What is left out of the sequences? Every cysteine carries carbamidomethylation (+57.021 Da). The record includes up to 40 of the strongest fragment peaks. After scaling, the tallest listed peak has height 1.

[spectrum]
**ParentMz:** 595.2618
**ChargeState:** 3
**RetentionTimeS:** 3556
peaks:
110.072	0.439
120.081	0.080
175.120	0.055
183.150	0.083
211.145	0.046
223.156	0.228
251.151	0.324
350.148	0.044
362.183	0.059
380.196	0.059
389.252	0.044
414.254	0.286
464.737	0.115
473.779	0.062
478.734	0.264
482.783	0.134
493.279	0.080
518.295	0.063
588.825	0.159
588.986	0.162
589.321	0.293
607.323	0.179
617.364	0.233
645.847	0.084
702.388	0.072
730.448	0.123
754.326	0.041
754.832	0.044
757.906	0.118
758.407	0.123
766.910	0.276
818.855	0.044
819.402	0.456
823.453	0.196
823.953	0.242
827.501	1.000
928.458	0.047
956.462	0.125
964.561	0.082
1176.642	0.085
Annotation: y12++ at 754.326 | y13++ +E at 818.855 | imm. H at 110.072 | imm. F at 120.081 | y12++ M+1 at 754.832
Putative IDs:
- FECSHFSSYLEYSK (0.60)
Observed mass: 1782.764 Da
Probable co-eluting peptide: HLEINPDHPIVETLR (3+, m/z 594.99): y1 at 175.120 | b2 at 251.151 | b3 at 380.196 | y3 at 389.252 | b4 at 493.279 | y4 at 518.295 | b5 at 607.323 | y5 at 617.364 | y6 at 730.448 | b7 at 819.402 | y7 at 827.501 | b8 at 956.462 | y8 at 964.561 | y10 at 1176.642

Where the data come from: Enzyme: trypsin. Instrument: Orbitrap Fusion Lumos (fragmentation by HCD).